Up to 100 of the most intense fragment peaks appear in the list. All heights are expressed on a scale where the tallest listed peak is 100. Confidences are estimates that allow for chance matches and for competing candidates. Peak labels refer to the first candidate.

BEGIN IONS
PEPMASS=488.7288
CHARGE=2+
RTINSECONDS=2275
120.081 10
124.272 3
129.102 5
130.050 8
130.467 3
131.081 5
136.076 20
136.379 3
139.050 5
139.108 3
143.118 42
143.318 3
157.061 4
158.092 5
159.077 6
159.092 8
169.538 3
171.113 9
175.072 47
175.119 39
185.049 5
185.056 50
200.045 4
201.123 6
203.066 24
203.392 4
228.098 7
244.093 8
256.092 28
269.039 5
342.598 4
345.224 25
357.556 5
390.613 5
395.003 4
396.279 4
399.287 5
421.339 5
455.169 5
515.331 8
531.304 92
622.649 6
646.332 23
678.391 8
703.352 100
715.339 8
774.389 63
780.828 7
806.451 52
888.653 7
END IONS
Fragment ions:
* 175.119 = y1
* 345.224 = y3
* 531.304 = y4
* 646.332 = y5
* 703.352 = y6
* 774.389 = y7
* 203.066 = b2
* 158.092 = y1-NH3
* 185.056 = b2-H2O
* 256.092 = b3-H2O
* 175.072 = a2
* 131.081 = int(SA-CO)
* 143.118 = int(AV-CO)
* 159.077 = int(SA)
* 171.113 = int(AV)
* 244.093 = int(AGD)
* 159.092 = imm. W
Best match: DSAGDWAVR (confidence 0.99)
Monoisotopic mass: 975.4410 Da
Mass error: +2.1 ppm
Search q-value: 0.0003
From protein: Heme-binding protein (THSYN_27615, A0A2K8UFJ9)
Species: Candidatus Thiodictyon
Stretches of unproven order: D1-S2, A7-V8

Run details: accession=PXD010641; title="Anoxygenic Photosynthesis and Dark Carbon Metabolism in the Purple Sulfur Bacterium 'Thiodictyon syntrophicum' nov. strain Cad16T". The sample under study is from Candidatus Thiodictyon syntrophicum str. Cad16. The sample: strain: Cad16T; genome: GCA_002813775.1; material: cells from in situ dialysis bag culture; medium: autotrophic Pfennig's medium II; setting: Lake Cadagno chemocline, in situ. The digesting enzyme was trypsin. Precursors were fragmented using HCD; instrument: Q Exactive.